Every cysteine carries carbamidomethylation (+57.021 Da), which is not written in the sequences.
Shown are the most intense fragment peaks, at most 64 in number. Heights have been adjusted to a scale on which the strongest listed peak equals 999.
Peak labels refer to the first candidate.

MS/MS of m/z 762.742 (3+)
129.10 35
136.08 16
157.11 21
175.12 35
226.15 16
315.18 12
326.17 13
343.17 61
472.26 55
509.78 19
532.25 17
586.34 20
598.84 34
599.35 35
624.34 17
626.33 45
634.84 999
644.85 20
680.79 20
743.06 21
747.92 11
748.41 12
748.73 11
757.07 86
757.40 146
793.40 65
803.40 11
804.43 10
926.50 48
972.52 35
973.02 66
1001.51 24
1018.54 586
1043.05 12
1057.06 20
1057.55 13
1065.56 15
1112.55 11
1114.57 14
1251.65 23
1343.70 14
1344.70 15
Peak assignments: 175.12 [y1 +R], 793.40 [y6], 1018.54 [y8 +PK], 509.78 [y8 2+], 1343.70 [y11 +PLD], 972.52 [y16 2+], 1065.56 [y18 2+ +GE], 343.17 [b3 +RGE], 624.34 [b6 +PAI], 472.26 [b8 2+ +YR], 634.84 [b11 2+ +PLD], 157.11 [y1-H2O], 532.25 [y4-NH3], 1001.51 [y8-NH3], 1251.65 [b11-NH3], 626.33 [b11-NH3 2+], 315.18 [a3], 757.07 [precursor-NH3 3+], 226.15 [internal PK], 326.17 [internal PLD], 136.08 [Imm-Y], 757.40 [precursor-NH3 3+ M+1], 973.02 [y16 2+ M+1], 1344.70 [y11 M+1]
Proposed sequence: RGEPAIYRPLDPKPFPNYR
Match confidence: highly likely
Theoretical neutral mass: 2285.2069 Da
Matched intensity: 87%
Backbone bonds with an ion: 7 of 18
Organism: Homo sapiens
Observed mass: 2285.204 Da
Order not shown by the fragments: G2-E3, P4-I6, Y7-R8, P9-D11, P12-K13, P14-Y18

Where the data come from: The sample material stems from Homo sapiens. Sample details: extract: whole proteome; method: triplex SILAC (light/medium/heavy), basic reversed-phase fractionation, Q Exactive; silac mix: light lenalidomide 1 uM, medium lenalidomide 10 uM, heavy DMSO; fraction: 13. Proteolytic enzyme: trypsin. Fragment ions were generated by HCD.